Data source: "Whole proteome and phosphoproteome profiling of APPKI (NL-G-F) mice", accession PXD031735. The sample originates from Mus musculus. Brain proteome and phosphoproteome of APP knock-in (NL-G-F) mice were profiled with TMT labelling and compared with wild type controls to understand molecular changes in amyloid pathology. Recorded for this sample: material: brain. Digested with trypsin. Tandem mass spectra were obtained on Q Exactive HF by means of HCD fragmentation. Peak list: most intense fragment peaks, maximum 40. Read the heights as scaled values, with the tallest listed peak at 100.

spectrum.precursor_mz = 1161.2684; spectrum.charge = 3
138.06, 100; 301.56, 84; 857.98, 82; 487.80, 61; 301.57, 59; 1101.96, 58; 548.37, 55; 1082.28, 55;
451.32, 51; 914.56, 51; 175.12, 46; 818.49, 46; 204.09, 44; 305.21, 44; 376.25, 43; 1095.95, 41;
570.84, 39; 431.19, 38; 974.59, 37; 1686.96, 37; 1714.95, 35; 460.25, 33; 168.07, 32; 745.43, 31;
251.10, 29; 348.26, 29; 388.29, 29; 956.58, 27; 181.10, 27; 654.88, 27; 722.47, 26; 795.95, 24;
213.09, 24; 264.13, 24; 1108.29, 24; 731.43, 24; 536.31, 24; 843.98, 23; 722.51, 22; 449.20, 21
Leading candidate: (+304.21)-AATATRPPGPPPAPQPPS(+79.97)PAPS(+79.97)PPPRPALAR
How sure: tentative
Precursor neutral mass: 3480.783 Da
Annotated peaks:
138.06, 100 ?; 301.56, 84 ?; 857.98, 82 b15^2; 487.80, 61 y9^2; 301.57, 59 ?; 1101.96, 58 ?; 548.37, 55 ?; 1082.28, 55 ?;
451.32, 51 ?; 914.56, 51 ?; 175.12, 46 y1; 818.49, 46 ?; 204.09, 44 ?; 305.21, 44 cleaved tag; 376.25, 43 b1; 1095.95, 41 ?;
570.84, 39 y11-98^2; 431.19, 38 ?; 974.59, 37 y9; 1686.96, 37 a15; 1714.95, 35 b15; 460.25, 33 ?; 168.07, 32 ?; 745.43, 31 b13^2;
251.10, 29 ?; 348.26, 29 a1; 388.29, 29 ?; 956.58, 27 ?; 181.10, 27 ?; 654.88, 27 y13-98^2; 722.47, 26 ?; 795.95, 24 ?;
213.09, 24 ?; 264.13, 24 ?; 1108.29, 24 ?; 731.43, 24 ?; 536.31, 24 ?; 843.98, 23 ?; 722.51, 22 ?; 449.20, 21 ?